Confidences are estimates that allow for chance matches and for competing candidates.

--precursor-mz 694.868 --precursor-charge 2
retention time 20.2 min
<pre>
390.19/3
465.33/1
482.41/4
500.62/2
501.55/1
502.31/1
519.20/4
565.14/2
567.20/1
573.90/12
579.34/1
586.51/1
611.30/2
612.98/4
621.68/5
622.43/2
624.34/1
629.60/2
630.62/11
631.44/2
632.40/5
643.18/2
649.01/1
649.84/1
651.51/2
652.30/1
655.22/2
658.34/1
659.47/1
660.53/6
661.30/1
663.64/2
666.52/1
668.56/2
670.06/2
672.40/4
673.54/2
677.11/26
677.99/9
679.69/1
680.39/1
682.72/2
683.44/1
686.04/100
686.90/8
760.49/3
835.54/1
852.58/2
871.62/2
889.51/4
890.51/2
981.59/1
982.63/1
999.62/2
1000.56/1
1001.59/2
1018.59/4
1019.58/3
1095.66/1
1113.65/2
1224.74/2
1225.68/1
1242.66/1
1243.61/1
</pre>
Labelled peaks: y3 390.19; y4 519.20; y5 632.40; y6 760.49; y7 889.51; y8 1018.59; y9++ 573.90; y10++ 630.62; b8 999.62; b4-H2O 482.41; b5-H2O 611.30; p-H2O++ 686.04; y7 isotope 890.51
Candidates, best first:
  EIKEEKLENEK (prob. 99%)
PTMs: none
Calculated mass: 1387.7195 Da
Share of listed intensity explained: 54%
Bonds covered: 8 of 10
Measured neutral mass: 1387.721 Da

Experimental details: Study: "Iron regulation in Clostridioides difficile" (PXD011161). The analysed material came from Clostridioides difficile 050-P50-2011. Sample conditions: material: cells (cytoplasmic proteome); genotype: wild type; treatment: low iron; dose: 0.2 µM iron; time: exponential growth phase; medium: Clostridium difficile minimal medium (CDMM). Digest: trypsin. Fragment spectra were generated by CID and measured on LTQ Orbitrap Elite. Fragment masses are of low resolution, good to about 0.5 m/z.